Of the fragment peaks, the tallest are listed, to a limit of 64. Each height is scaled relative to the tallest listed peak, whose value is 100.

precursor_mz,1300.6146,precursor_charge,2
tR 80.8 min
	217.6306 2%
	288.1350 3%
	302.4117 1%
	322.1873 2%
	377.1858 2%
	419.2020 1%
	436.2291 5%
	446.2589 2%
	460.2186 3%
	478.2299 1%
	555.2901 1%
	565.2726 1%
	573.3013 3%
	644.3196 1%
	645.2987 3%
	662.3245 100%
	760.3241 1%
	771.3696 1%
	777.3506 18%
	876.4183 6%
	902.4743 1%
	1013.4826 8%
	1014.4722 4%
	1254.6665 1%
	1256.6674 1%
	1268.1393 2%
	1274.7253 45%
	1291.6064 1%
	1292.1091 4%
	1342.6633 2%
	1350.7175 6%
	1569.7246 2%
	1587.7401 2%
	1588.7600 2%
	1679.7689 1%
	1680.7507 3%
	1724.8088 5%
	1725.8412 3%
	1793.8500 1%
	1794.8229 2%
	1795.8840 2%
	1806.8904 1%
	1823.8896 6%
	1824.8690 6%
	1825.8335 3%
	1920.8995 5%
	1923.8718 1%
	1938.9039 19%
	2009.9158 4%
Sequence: unknown
Precursor neutral mass: 2599.215 Da

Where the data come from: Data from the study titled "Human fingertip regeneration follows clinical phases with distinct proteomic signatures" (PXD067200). The sample was prepared from Homo sapiens. The sample: material: wound fluid; clinical group: fingertip amputation wound; treatment: silicone finger cap. Cleavage enzyme: trypsin. The mass spectrometer used for acquisition was Q Exactive HF.